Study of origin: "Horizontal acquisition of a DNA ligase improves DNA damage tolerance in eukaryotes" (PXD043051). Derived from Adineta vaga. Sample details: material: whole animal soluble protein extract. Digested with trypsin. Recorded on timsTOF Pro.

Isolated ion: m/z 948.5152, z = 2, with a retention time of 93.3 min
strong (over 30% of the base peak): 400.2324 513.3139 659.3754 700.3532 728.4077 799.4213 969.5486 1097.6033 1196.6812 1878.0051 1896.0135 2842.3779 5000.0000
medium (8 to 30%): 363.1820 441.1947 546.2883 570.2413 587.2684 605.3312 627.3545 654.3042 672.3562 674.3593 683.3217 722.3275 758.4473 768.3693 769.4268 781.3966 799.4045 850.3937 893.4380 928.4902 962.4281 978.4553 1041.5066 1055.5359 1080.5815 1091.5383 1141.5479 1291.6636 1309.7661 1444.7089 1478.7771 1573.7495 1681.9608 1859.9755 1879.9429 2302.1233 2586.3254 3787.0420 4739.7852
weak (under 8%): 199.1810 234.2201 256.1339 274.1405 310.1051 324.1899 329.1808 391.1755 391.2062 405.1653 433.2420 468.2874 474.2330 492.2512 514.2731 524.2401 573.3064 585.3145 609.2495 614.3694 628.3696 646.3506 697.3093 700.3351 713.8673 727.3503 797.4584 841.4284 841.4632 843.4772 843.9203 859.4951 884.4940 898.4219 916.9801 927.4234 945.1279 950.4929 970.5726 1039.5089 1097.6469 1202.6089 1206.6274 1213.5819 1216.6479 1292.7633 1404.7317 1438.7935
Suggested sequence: QSLEELVQQLTNLPQR (firm)
PTMs: none
Theoretical neutral mass: 1895.0112 Da
Error: +2.4 ppm
Explained intensity: 44%
Measured neutral mass: 1895.016 Da
Annotation:
- 329.1808: b3
- 400.2324: y3
- 441.1947: b4-NH3
- 513.3139: y4
- 570.2413: b5-NH3
- 587.2684: b5
- 627.3545: y5
- 672.3562: a6
- 683.3217: b6-NH3
- 700.3532: b6
- 728.4077: y6
- 781.3966: b7-H2O
- 799.4213: b7
- 884.4940: y15++
- 969.5486: y8
- 1055.5359: b9
- 1080.5815: y9-NH3
- 1097.6033: y9
- 1196.6812: y10
- 1309.7661: y11
- 1438.7935: y12
- 1478.7771: b13-H2O
- 1896.0135: prec
Likely also present: TATFAISILQQLDMESK/2 at m/z 948.49, with b3 274.1405, b6 605.3312, y7 850.3937, y8 978.4553, y9 1091.5383, y11 1291.6636